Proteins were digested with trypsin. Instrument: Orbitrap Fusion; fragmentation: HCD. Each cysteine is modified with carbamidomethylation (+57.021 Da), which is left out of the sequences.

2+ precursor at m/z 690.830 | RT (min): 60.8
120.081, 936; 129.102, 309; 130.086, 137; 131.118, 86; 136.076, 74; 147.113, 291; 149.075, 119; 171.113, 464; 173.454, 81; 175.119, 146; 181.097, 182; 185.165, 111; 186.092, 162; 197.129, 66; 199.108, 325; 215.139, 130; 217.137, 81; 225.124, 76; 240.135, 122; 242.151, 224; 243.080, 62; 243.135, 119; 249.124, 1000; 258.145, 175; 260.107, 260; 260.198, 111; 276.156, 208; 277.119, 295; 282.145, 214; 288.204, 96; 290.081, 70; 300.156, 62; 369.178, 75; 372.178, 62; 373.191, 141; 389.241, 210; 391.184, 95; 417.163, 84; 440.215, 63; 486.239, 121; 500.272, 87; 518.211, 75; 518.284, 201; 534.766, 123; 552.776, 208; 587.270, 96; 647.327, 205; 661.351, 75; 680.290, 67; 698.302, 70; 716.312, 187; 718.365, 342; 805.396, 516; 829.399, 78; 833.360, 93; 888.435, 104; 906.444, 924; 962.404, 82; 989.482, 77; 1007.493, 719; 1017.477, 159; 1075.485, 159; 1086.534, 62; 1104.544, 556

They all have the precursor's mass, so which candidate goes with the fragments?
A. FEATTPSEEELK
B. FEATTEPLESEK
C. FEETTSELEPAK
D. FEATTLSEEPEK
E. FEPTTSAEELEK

It is E, FEPTTSAEELEK. The matched b and y ions number 8 for A, 5 for B, 4 for C, 5 for D and 12 for E.

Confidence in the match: high, 99%
Matched peaks: 120.081 -> imm F | 129.102 -> y1-H2O | 130.086 -> y1-NH3 | 147.113 -> y1 | 171.113 -> int(PT-CO) | 181.097 -> int(PT-H2O) | 199.108 -> int(PT) | 215.139 -> int(EL-CO) | 225.124 -> int(EL-H2O) | 243.135 -> int(EL) | 249.124 -> a2 | 258.145 -> y2-H2O | 276.156 -> y2 | 277.119 -> b2 | 282.145 -> int(PTT-H2O) | 300.156 -> int(PTT) | 372.178 -> int(EEL) | 389.241 -> y3 | 417.163 -> int(SAEE) | 500.272 -> y4-H2O | 518.284 -> y4 | 552.776 -> y10++ | 587.270 -> int(PTTSAE) | 647.327 -> y5 | 718.365 -> y6 | 805.396 -> y7 | 888.435 -> y8-H2O | 906.444 -> y8 | 989.482 -> y9-H2O | 1007.493 -> y9 | 1086.534 -> y10-H2O | 1104.544 -> y10